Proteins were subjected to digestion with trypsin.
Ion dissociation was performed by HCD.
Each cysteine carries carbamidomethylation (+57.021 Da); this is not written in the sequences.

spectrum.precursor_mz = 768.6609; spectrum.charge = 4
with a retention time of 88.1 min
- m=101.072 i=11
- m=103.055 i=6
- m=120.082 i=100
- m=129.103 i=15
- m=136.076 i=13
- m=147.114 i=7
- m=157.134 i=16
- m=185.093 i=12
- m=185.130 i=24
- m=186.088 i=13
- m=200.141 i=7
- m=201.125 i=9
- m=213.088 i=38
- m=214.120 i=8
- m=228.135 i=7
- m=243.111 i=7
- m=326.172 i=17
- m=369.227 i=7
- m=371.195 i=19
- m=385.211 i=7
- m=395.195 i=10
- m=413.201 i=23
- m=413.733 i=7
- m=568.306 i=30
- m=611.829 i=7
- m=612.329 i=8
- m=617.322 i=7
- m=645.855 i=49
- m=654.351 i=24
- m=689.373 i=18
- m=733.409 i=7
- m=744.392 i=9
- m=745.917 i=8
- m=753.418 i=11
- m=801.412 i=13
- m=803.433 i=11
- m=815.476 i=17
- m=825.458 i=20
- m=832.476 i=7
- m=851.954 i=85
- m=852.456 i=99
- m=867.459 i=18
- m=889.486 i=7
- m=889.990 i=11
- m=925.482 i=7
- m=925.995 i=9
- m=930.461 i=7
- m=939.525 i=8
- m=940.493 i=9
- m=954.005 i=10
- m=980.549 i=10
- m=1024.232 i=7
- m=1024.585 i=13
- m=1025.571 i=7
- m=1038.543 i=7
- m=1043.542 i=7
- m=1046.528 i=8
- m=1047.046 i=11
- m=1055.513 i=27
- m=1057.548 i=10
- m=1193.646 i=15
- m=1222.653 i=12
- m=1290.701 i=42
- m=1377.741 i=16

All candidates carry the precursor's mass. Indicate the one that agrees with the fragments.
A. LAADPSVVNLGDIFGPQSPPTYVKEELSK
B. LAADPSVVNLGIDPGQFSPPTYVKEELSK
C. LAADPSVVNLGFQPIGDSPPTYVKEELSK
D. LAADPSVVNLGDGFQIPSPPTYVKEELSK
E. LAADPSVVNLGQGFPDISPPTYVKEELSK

The answer is E. Matched b and y fragment ions: 15 for A, 15 for B, 15 for C, 15 for D and 23 for E.

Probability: 99%
Peak annotations: 101.072 is imm(Q), 120.082 is imm(F), 129.103 is y(1)-H2O, 136.076 is imm(Y), 147.114 is y(1), 157.134 is a(2), 185.093 is int PS, 185.130 is b(2), 186.088 is int GQ, 200.141 is int NL-CO, 201.125 is int IS, 213.088 is int DP, 214.120 is int VN, 228.135 is int NL, 243.111 is int GQG, 326.172 is int PDI, 371.195 is b(4), 568.306 is y(15)^3, 617.322 is y(16)^3, 645.855 is y(11)^2, 654.351 is b(7), 689.373 is y(12)^2, 733.409 is y(6), 745.917 is y(13)^2, 753.418 is b(8), 803.433 is y(14)^2, 832.476 is y(7), 851.954 is y(15)^2, 852.456 is y(15)^2 13C, 867.459 is b(9), 925.482 is y(16)^2, 954.005 is y(17)^2, 980.549 is b(10), 1046.528 is y(19)^2, 1193.646 is y(10), 1222.653 is b(13), 1290.701 is y(11), 1377.741 is y(12)